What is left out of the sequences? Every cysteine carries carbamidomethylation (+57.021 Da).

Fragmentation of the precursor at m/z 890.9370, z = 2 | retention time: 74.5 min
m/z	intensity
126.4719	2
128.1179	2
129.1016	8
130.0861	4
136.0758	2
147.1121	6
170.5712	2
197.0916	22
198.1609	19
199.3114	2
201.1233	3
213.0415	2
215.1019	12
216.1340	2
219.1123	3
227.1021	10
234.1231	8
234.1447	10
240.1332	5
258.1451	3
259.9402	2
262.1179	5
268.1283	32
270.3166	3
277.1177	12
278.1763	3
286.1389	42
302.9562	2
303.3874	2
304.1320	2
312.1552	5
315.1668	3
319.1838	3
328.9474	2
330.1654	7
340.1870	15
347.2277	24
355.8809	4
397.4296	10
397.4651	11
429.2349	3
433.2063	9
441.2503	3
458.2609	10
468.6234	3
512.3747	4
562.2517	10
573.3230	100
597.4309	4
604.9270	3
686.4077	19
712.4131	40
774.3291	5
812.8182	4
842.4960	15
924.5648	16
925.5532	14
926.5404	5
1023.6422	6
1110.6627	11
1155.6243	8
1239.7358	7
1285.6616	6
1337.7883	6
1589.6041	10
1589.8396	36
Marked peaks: 147.1121 y1, 234.1447 y2, 347.2277 y3, 573.3230 y5, 686.4077 y6, 842.4960 y8, 215.1019 b2, 286.1389 b3, 433.2063 b4, 562.2517 b5, 129.1016 y1-H2O, 130.0861 y1-NH3, 216.1340 y2-H2O, 458.2609 y4-H2O, 1155.6243 y11-CH4SO, 197.0916 b2-H2O, 268.1283 b3-H2O, 774.3291 b7-H2O, 258.1451 a3, 219.1123 internal AF, 227.1021 internal PE, 277.1177 internal FE, 304.1320 internal M[Oxidation]GV, 340.1870 internal LPE
Candidate: [Acetyl]-ATAFETEM[Oxidation]GVLPELSK (99%)
Modifications: acetylation on the N-terminus and oxidation on M8
Calculated mass: 1779.8601 Da
Explained intensity: 57%
Backbone bonds with an ion: 10 of 15
Organism: Schistosoma mansoni
Stretches of unproven order: A1-T2, T6-M8, G9-V10, P12-E13
Likely also present: ISEIVQSVIVPPFVPR (2+, m/z 890.52): 201.1233 b2, 330.1654 b3, 712.4131 y6, 924.5648 y8, 1110.6627 y10, 1337.7883 y12

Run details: The sample was sourced from Schistosoma mansoni. Experimental condition: material: esophageal fragment of adult worm; time: adult, 45 days after mouse infection. Enzyme: trypsin. MS/MS acquired on Q Exactive HF.